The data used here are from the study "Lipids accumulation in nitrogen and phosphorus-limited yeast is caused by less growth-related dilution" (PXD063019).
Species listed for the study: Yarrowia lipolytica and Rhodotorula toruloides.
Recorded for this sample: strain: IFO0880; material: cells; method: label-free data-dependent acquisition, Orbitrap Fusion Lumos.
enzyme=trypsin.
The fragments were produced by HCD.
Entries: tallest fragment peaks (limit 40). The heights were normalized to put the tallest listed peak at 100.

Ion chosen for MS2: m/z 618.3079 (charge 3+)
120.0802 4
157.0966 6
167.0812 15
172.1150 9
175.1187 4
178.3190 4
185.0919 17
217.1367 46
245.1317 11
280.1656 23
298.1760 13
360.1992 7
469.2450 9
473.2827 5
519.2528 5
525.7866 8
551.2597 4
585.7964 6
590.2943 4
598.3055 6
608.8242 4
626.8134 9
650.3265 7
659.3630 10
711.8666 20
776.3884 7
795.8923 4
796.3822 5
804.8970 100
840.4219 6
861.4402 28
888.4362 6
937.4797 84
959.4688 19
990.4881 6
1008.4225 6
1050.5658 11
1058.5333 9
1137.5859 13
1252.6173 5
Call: MLGEGIGHVANDWIANR 99%
Modified residues: none
Formula: C80H125N25O24S
Calculated mass: 1851.9050 Da
Cleavages seen: 13 of 16
Neutral mass: 1851.902 Da
Peptide ends: one end was not made by the enzyme
Residues whose order the peaks leave open: G5-I6, N11-D12, A15-N16
Explained peaks: 175.1187 = y1; 360.1992 = y3; 473.2827 = y4; 659.3630 = y5; 888.4362 = y7; 959.4688 = y8; 1058.5333 = y9; 598.3055 = y10++; 1252.6173 = y11; 626.8134 = y11++; 711.8666 = y13++; 776.3884 = y14++; 804.8970 = y15++; 861.4402 = y16++; 245.1317 = b2; 795.8923 = y15-H2O++; 796.3822 = y15-NH3++; 217.1367 = a2